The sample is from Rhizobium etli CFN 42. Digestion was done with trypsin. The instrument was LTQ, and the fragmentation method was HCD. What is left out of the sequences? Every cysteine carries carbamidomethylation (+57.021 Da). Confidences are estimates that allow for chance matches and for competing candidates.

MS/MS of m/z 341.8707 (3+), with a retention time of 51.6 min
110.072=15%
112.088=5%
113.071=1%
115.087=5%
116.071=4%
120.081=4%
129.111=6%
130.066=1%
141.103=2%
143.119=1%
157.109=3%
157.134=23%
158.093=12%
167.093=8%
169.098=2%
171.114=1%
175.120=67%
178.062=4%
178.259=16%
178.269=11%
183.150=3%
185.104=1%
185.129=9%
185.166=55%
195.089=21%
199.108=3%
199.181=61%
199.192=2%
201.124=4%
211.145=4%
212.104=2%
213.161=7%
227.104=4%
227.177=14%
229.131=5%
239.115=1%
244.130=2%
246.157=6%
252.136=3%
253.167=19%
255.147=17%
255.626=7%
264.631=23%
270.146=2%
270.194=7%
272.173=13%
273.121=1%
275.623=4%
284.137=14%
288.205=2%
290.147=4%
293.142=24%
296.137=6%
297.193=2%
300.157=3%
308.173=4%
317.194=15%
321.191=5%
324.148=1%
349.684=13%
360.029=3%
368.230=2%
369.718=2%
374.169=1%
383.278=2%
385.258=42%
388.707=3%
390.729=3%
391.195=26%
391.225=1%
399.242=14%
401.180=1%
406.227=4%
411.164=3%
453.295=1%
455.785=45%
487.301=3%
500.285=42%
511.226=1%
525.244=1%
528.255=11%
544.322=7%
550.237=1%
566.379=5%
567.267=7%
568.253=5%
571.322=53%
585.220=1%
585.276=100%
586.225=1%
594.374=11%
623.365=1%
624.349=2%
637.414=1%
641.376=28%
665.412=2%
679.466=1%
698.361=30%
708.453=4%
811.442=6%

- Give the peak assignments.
  175.120 = y1 | 290.147 = y2 | 391.195 = y3 | 528.255 = y4 | 264.631 = y4++ | 585.276 = y5 | 293.142 = y5++ | 698.361 = y6 | 349.684 = y6++ | 811.442 = y7 | 406.227 = y7++ | 213.161 = b2 | 157.109 = y1-H2O | 158.093 = y1-NH3 | 273.121 = y2-NH3 | 374.169 = y3-NH3 | 511.226 = y4-NH3 | 255.626 = y4-H2O++ | 567.267 = y5-H2O | 568.253 = y5-NH3 | 284.137 = y5-H2O++ | 185.166 = a2 | 143.119 = int. IG-CO | 167.093 = int. GH-CO | 171.114 = int. IG | 195.089 = int. GH | 239.115 = int. HT | 296.137 = int. GHT | 308.173 = int. IGH | 411.164 = int. GHTD | 110.072 = immonium H | 112.088 = immonium R-NH3

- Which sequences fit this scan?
  VILIGHTDR [very high]
Likely interfering peptide: LLRPGGLAAR [z=3] - 227.177 = b2 | 246.157 = y2 | 317.194 = y3 | 383.278 = b3 | 487.301 = y5 | 544.322 = y6 | 594.374 = b6 | 641.376 = y7